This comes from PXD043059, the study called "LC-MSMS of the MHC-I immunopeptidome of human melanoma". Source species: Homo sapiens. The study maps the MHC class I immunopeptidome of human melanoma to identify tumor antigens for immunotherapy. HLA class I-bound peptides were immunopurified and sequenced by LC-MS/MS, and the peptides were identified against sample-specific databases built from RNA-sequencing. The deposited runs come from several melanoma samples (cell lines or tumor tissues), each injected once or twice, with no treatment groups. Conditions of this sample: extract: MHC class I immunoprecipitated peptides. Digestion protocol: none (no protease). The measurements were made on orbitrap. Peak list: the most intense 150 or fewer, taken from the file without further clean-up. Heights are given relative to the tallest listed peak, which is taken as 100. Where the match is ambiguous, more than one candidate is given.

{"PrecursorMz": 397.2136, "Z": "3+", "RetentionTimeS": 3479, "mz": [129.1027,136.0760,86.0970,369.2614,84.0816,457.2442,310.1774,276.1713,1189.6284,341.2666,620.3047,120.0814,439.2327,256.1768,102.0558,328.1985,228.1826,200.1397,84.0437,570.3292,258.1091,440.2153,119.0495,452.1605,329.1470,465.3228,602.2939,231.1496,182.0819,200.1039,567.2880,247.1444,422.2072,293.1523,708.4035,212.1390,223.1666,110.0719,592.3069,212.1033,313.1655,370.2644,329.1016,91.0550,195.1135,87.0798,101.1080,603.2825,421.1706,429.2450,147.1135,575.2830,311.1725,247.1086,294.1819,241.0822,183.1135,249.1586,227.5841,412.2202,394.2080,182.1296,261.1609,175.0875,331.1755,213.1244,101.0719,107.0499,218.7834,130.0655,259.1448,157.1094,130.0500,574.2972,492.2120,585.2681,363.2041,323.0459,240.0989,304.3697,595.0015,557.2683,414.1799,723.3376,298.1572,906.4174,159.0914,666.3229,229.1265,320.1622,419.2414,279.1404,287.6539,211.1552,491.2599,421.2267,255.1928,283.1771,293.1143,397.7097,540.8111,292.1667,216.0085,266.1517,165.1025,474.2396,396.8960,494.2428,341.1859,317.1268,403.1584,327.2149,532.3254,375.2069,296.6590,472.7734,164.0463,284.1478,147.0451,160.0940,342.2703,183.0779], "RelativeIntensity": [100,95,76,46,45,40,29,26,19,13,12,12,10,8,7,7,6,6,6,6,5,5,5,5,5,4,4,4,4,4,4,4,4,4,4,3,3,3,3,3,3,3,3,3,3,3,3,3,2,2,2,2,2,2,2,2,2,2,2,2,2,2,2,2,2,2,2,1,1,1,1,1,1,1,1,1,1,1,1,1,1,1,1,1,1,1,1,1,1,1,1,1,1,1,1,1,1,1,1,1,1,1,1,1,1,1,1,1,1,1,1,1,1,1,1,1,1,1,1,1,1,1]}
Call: KAQEYIFKY
Reliability: 99%
Modified residues: none; Formula: C58H84N12O15; Calculated mass: 1188.6179 Da; Backbone bonds with an ion: 6 of 8; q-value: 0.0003; Protein match: Dedicator of cytokinesis protein 4 (DOCK4, Q8N1I0); Location: 703-711; Organism: Homo sapiens; Order taken from the database: K1-A2, I6-F7
Annotated peaks:
84.0437,immonium E-H2O
84.0816,immonium K-NH3
86.0970,immonium L/I
101.0719,immonium Q
101.1080,a1
102.0558,immonium E
120.0814,immonium F
136.0760,immonium Y
182.0819,y1
182.1296,b2-H2O
183.1135,b2-NH3
200.1039,int(AQ)
200.1397,b2
229.1265,b4²⁺
240.0989,int(QE-H2O)
258.1091,int(QE)
261.1609,int(IF)
276.1713,int(FK)
292.1667,y2-H2O
293.1143,int(EY)
293.1523,y2-NH3
310.1774,y2
311.1725,b3-NH3
328.1985,b3
329.1470,int(AQE)
421.1706,int(QEY)
429.2450,a4
439.2327,b4-H2O
440.2153,b4-NH3
457.2442,b4
492.2120,int(AQEY)
570.3292,y4
592.3069,a5
602.2939,b5-H2O
603.2825,b5-NH3
620.3047,b5
1189.6284,precursor